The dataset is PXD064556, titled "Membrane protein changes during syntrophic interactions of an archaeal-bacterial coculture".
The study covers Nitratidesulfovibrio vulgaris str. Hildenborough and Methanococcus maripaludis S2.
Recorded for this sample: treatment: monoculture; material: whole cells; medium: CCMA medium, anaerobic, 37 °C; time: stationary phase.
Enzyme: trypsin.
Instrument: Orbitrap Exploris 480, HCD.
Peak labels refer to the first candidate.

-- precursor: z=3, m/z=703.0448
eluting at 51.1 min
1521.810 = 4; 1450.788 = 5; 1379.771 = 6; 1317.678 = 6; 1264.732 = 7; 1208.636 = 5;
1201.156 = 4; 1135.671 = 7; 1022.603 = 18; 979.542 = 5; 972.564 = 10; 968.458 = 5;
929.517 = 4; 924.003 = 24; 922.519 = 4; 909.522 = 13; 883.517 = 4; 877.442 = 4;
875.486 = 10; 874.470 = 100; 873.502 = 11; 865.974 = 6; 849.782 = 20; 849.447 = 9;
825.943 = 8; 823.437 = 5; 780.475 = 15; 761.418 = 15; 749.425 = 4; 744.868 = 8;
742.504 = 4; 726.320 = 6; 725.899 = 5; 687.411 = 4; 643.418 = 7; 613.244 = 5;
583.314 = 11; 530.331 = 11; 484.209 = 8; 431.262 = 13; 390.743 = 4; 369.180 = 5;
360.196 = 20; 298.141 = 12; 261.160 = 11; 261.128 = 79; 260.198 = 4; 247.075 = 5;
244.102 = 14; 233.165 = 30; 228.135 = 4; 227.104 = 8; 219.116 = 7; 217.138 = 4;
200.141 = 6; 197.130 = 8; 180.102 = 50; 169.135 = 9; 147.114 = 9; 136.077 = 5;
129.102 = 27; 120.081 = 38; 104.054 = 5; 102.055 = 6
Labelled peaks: 874.470: y16++; 261.128: b2; 129.102: y1-H2O; 924.003: y17++; 360.196: b3; 1022.603: y9; 761.418: y14++; 780.475: y7; 431.262: y4; 909.522: y8; 298.141: internal PEA; 583.314: y16+++; 530.331: y5; 147.114: y1; 825.943: y15++; 197.130: b2-CH4SO; 227.104: internal PE; 484.209: internal PEAAD; 1264.732: y11; 643.418: y6; 1379.771: y12; 200.141: internal NI-CO; 102.055: imm(E); 369.180: internal PEAA; 104.054: imm(M); 613.244: internal PEAADE; 1450.788: y13; 725.899: y13++; 390.743: y7++; 228.135: internal NI; 260.198: y2
Rank 1: IM(ox)VPEAADEILEHIVGNIK
Confidence: confident
Molecular formula: C93H155N23O30S; Theoretical neutral mass: 2106.1031 Da; Backbone bonds with an ion: 15 of 18; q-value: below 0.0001; Protein's organism: Methanococcus maripaludis; Neutral mass: 2106.113 Da